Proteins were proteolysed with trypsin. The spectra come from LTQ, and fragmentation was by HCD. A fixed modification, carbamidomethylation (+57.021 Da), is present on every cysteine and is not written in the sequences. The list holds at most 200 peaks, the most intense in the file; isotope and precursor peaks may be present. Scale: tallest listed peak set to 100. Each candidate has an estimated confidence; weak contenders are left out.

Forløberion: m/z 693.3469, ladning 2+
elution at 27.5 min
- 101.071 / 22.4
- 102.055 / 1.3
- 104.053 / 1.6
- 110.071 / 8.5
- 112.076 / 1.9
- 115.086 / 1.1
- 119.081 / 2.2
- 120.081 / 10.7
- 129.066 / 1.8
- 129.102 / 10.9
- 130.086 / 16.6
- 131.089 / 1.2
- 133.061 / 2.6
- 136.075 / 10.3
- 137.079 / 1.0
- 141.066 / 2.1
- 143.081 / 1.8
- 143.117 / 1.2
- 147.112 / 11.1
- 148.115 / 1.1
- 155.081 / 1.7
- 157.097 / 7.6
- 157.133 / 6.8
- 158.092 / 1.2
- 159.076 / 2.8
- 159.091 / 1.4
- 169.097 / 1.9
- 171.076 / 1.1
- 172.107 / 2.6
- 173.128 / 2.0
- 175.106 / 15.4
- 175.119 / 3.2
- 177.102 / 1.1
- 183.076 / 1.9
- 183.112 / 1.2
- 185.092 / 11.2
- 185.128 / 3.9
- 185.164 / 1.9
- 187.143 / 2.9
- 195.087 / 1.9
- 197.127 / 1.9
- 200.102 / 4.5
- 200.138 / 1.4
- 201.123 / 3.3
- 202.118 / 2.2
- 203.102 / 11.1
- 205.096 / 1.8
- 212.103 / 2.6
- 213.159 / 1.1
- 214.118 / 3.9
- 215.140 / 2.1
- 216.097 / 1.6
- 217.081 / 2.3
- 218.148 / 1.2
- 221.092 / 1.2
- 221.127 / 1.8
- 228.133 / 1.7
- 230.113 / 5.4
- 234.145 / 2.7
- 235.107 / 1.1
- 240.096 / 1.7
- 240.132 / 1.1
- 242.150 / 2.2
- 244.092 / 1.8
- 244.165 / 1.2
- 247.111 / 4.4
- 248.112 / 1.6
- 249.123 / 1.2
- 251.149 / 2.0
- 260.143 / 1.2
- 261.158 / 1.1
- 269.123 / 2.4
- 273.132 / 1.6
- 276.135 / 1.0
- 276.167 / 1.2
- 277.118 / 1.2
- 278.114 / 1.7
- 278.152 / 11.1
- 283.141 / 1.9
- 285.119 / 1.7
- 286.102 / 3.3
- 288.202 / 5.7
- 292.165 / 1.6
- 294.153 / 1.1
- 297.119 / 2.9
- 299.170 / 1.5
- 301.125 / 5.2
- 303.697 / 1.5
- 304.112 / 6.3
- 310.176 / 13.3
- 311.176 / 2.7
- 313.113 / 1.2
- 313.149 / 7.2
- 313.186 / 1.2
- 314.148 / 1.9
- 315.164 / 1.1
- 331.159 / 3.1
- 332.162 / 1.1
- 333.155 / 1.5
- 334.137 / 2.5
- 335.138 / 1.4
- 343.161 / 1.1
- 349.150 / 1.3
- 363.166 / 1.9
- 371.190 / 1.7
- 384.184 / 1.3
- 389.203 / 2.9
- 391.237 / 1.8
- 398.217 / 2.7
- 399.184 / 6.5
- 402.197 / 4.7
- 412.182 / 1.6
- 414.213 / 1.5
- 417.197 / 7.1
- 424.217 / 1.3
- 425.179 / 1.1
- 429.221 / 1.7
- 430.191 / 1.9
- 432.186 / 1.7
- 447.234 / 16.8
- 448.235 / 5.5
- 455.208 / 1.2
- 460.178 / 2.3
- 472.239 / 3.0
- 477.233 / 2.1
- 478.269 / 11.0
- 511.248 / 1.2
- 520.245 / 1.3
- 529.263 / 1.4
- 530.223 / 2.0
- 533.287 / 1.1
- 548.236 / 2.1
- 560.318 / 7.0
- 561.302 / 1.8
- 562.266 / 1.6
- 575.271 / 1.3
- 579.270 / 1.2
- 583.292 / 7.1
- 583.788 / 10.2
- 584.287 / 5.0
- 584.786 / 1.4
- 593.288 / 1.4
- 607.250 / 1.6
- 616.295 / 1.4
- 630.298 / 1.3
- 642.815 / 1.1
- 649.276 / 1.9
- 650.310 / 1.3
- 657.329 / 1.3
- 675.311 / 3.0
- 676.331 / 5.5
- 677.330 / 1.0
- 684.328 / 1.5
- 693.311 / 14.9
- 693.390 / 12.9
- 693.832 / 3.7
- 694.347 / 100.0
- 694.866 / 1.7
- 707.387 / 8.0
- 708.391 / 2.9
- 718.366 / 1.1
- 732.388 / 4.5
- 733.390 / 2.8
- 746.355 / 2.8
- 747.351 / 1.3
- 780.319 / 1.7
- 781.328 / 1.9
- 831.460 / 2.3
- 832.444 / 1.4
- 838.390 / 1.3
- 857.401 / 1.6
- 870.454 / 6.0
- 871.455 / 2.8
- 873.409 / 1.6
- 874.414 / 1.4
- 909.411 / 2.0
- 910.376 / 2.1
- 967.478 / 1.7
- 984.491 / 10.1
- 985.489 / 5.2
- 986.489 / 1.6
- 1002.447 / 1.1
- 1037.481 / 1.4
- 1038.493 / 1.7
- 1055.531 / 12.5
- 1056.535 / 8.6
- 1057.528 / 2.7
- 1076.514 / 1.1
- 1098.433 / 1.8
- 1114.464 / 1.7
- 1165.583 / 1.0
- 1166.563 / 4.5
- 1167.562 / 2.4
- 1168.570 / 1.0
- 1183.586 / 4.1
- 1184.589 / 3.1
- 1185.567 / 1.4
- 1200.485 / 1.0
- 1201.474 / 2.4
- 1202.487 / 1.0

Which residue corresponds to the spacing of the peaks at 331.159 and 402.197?
Delta = 71.038; match: alanine (A) (residue mass 71.037).

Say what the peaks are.
mz,ion
147.112,y1
310.176,y2
447.234,y3
560.318,y4
707.387,y5
870.454,y6
984.491,y7
1055.531,y8
1183.586,y9
642.815,y10²⁺
203.102,b2
331.159,b3
402.197,b4
1076.514,b9
129.102,y1-H2O
130.086,y1-NH3
292.165,y2-H2O
429.221,y3-H2O
1038.493,y8-NH3
1166.563,y9-NH3
583.788,y9-NH3²⁺
185.092,b2-H2O
313.149,b3-H2O
384.184,b4-H2O
175.106,a2
172.107,int QA-CO
200.102,int QA
202.118,int TQ-CO
212.103,int TQ-H2O
230.113,int TQ
251.149,int LH
261.158,int FL
278.114,int NY
314.148,int QAN
349.150,int ANY
398.217,int FLH
414.213,int LHY
425.179,int NYF
101.071,Q immonium
110.071,H immonium
120.081,F immonium
136.075,Y immonium
131.089,y1-NH3 isotope
137.079,Y immonium isotope
148.115,y1 isotope
311.176,y2 isotope
332.162,b3 isotope
448.235,y3 isotope
584.287,y9-NH3²⁺ isotope
584.786,y9-NH3²⁺ 2nd isotope
708.391,y5 isotope
871.455,y6 isotope
985.489,y7 isotope
986.489,y7 2nd isotope
1056.535,y8 isotope
1167.562,y9-NH3 isotope
1168.570,y9-NH3 2nd isotope
1184.589,y9 isotope

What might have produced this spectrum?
{"TTQANYFLHYK": "99%"}

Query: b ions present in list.
b2, b3, b4 and b9.